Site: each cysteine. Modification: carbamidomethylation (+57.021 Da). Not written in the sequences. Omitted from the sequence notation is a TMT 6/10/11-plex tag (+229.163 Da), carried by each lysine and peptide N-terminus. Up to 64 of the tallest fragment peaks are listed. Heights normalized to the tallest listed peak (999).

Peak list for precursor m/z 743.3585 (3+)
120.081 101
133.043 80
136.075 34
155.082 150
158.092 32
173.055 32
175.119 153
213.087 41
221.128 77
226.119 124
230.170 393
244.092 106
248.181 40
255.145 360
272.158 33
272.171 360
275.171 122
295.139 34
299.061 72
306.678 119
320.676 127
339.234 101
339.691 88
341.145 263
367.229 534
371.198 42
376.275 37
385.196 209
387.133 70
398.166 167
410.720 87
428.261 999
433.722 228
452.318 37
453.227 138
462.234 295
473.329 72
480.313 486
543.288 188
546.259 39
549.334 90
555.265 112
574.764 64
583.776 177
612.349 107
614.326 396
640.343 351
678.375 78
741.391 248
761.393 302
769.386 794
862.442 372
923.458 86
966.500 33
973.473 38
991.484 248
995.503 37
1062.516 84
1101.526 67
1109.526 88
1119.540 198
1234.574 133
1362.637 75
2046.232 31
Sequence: HLCEPGADGAETFADGVPR [confident, 99%]
Calculated monoisotopic mass: 2227.0531 Da | Precursor mass error: +0.3 ppm | Cleavages seen: 17 of 18 | Order taken from the database: G16-V17
Fragment ions: 120.081 is Imm-F, 133.043 is Imm-C(cam), 155.082 is int PG, 158.092 is y1-NH3, 173.055 is int DG, 175.119 is y1, 226.119 is int PGA, 230.170 is tag ion, 244.092 is int GAD, 255.145 is y2-NH3, 272.171 is y2, 320.676 is b3++, 339.234 is a1, 341.145 is int PGAD, 367.229 is b1, 385.196 is b4++, 387.133 is int CEP, 398.166 is int PGADG, 428.261 is y4, 433.722 is b5++, 452.318 is a2, 453.227 is b6-H2O++, 462.234 is b6++, 480.313 is b2, 543.288 is y5, 546.259 is b8-H2O++, 555.265 is b8++, 583.776 is b9++, 612.349 is a3, 614.326 is y6, 640.343 is b3, 741.391 is a4, 761.393 is y7, 769.386 is b4, 862.442 is y8, 923.458 is b6, 973.473 is y9-H2O, 991.484 is y9, 1062.516 is y10, 1101.526 is y11-H2O, 1109.526 is b8, 1119.540 is y11, 1234.574 is y12, 1362.637 is y14

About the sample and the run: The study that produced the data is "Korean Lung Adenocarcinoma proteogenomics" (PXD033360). The origin of the sample is Homo sapiens. Sample conditions: material: lung tissue; clinical group: never-smoker lung adenocarcinoma without EGFR or ALK alteration; extract: tryptic peptides, high-pH reversed-phase fraction, global proteome; fraction: 14. Digestion enzyme: trypsin. Fragment spectra were generated by HCD and measured on Q Exactive.